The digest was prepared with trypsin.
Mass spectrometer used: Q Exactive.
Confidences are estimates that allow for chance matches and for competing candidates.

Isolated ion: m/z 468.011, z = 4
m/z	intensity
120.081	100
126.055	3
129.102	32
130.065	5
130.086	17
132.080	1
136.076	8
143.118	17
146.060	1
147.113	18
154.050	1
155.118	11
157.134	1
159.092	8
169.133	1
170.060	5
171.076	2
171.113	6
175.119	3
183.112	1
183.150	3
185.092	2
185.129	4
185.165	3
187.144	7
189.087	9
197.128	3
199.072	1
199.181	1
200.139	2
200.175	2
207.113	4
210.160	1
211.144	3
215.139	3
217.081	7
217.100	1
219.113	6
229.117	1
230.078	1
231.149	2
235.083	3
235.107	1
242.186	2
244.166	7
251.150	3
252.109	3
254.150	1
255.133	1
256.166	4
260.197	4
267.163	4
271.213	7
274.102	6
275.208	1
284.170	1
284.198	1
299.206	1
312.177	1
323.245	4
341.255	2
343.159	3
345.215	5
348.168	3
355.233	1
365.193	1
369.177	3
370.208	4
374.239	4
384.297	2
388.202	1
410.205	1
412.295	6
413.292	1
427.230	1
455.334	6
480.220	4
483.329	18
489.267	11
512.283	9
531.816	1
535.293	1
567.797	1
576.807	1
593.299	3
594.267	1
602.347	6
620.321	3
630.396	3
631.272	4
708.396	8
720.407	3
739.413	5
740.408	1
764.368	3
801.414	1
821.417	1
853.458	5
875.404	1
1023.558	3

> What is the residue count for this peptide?
Peptide length = 17 residues.

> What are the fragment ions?
147.11: y1 +K; 260.20: y2 +L; 374.24: y3 +N; 489.27: y4 +D; 602.35: y5 +L; 739.41: y6 +H; 370.21: y6++; 853.46: y7 +N; 427.23: y7++; 1023.56: y9 +GL; 512.28: y9++; 576.81: y10++ +E; 620.32: y11++ +S; 341.26: b3 +KVL; 412.30: b4 +A; 483.33: b5 +A; 630.40: b6 +F; 129.10: y1-H2O; 130.09: y1-NH3; 242.19: y2-H2O; 567.80: y10-H2O++; 210.16: b2-H2O; 211.14: b2-NH3; 323.25: b3-H2O; 200.18: a2; 384.30: a4; 455.33: a5; 143.12: int. GL-CO; 157.13: int. LA-CO; 171.11: int. GL; 185.13: int. LA; 189.09: int. SE-CO; 199.07: int. SE-H2O; 207.11: int. FS-CO; 217.08: int. SE; 219.11: int. AF; 229.12: int. LD; 230.08: int. DN; 235.11: int. FS; 251.15: int. HL; 252.11: int. NH; 256.17: int. LAA; 274.10: int. SEG; 284.20: int. VLA; 343.16: int. LDN; 355.23: int. VLAA; 365.19: int. LNH; 480.22: int. NHLD; 120.08: imm(F)

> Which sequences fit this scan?
#1 KVLAAFSEGLNHLDNLK, 0.99

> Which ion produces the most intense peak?
Ion: imm(F). m/z: 120.081. Corresponds to the immonium ion of phenylalanine.

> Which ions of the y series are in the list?
y1, y2, y3, y4, y5, y6, y7, y9, y10 and y11.

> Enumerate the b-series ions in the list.
b3, b4, b5 and b6.

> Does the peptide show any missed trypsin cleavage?
1 (after K1).